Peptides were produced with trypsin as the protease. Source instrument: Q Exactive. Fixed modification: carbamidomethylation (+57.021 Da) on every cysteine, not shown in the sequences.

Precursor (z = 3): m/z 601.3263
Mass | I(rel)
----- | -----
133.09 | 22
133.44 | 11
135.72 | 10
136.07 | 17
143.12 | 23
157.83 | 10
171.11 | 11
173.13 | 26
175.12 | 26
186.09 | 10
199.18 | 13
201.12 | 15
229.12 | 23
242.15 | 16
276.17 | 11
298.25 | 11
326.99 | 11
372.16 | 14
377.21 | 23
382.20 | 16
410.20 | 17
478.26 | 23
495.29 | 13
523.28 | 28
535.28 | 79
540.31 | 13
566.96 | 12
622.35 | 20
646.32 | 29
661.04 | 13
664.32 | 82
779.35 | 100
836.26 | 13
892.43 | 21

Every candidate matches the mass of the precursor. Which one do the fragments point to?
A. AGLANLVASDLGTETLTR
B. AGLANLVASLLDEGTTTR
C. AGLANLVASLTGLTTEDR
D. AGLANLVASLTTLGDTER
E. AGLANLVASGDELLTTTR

The answer is B. Number of matched b and y ions: 4 for A, 10 for B, 4 for C, 4 for D and 6 for E.

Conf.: 99%
Peak identities: internal GL-CO 143.12, internal GL 171.11, internal SL-CO 173.13, y1 175.12, internal AN 186.09, internal SL 201.12, internal LD 229.12, b3 242.15, y2 276.17, y3 377.21, b5-NH3 410.20, y4 478.26, b6-NH3 523.28, y5 535.28, b6 540.31, b7-NH3 622.35, y6-H2O 646.32, y6 664.32, y7 779.35, y8 892.43